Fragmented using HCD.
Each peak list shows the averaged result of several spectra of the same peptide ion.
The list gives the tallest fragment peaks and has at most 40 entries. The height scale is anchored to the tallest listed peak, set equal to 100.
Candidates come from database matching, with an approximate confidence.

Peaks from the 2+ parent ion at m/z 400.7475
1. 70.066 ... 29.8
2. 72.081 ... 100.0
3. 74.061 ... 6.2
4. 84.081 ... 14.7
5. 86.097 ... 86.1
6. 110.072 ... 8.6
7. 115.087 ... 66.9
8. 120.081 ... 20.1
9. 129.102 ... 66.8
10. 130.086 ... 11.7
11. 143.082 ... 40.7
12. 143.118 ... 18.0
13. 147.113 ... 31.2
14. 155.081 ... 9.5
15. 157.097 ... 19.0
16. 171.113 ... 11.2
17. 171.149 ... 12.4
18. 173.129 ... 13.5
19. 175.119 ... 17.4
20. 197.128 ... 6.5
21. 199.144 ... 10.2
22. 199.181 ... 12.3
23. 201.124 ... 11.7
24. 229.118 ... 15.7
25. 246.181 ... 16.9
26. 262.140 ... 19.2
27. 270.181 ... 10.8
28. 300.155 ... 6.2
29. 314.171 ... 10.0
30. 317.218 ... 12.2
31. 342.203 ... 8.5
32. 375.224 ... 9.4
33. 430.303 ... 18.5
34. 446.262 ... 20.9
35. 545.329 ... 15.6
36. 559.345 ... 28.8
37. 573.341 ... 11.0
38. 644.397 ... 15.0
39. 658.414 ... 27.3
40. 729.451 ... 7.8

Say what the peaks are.
y1 +K 147.11; y2 +V 246.18; y3 +A 317.22; y4 +L 430.30; y5 +E 559.35; y6 +V 658.41; y7 +A 729.45; b2 +AA 143.08; y1-H2O 129.10; y1-NH3 130.09; a2 115.09; internal AV-CO 143.12; internal AV 171.11; internal VE-CO 201.12; internal VE 229.12; internal AVE 300.16; internal ELA 314.17; internal VEL 342.20; immonium V 72.08; immonium K-NH3 84.08; immonium L/I 86.10

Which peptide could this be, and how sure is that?
1. AAVELAVK - high, 99%

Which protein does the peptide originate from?
ATP-dependent Clp protease ATP-binding subunit ClpA (clpA, P0ABH9), residues 380 to 387.

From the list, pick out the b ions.
b2.

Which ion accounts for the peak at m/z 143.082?
Assignment for m/z 143.082: b2, i.e. the first 2 residues (AA), charge 1+.

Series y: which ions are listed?
y1, y2, y3, y4, y5, y6 and y7.